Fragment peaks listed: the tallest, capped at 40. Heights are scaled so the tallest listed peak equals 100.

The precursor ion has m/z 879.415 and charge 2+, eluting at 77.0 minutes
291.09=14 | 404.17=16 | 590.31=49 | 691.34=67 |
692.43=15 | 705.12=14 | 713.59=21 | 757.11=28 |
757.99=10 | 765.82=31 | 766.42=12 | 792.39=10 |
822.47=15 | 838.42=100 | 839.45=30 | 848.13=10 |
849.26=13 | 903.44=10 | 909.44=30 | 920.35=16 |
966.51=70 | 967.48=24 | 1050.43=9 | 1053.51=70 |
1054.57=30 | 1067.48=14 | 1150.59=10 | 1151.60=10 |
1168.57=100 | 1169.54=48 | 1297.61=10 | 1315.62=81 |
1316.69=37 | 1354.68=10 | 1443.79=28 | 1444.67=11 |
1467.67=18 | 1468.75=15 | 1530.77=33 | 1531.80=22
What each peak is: 291.09 (y3 +SGK), 404.17 (y4 +I), 691.34 (y7 +TGE), 838.42 (y8 +F), 909.44 (y9 +A), 966.51 (y10 +G), 1053.51 (y11 +S), 1168.57 (y12 +D), 1315.62 (y13 +F), 1443.79 (y14 +Q), 1530.77 (y15 +S), 765.82 (y15++), 822.47 (y16++ +L), 792.39 (b7), 849.26 (b8 +G), 920.35 (b9 +A), 1067.48 (b10 +F), 1354.68 (b13 +TGE), 1467.67 (b14 +I), 1297.61 (y13-H2O), 903.44 (b9-NH3), 1050.43 (b10-NH3), 590.31 (y6 or b5), 1150.59 (b11-H2O or y12-H2O), 692.43 (y7 13C), 839.45 (y8 13C), 967.48 (y10 13C), 1054.57 (y11 13C), 1169.54 (y12 13C), 1316.69 (y13 13C), 1444.67 (y14 13C), 1468.75 (b14 13C), 1531.80 (y15 13C)
Top hit: NLSQFDSGAFTGEISGK
Estimated confidence: strong
Mods: none | Chemical formula: C76H116N20O28 | Matched intensity: 91% | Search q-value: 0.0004 | From protein: Triosephosphate isomerase (tpiA, P0C0J6) | Neutral mass: 1756.815 Da | Specificity: one end was not made by the enzyme

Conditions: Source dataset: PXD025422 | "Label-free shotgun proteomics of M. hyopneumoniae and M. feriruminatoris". Species in the dataset: Mesomycoplasma hyopneumoniae 232 and Mycoplasma feriruminatoris. Sample details: strain: 232; material: cells; medium: Hayflick medium without glucose with 0.5% sodium pyruvate; time: 48 h growth. The protease used was trypsin. Setup: LTQ Orbitrap Velos, CID. Fragment masses are of low resolution, good to about 0.5 m/z.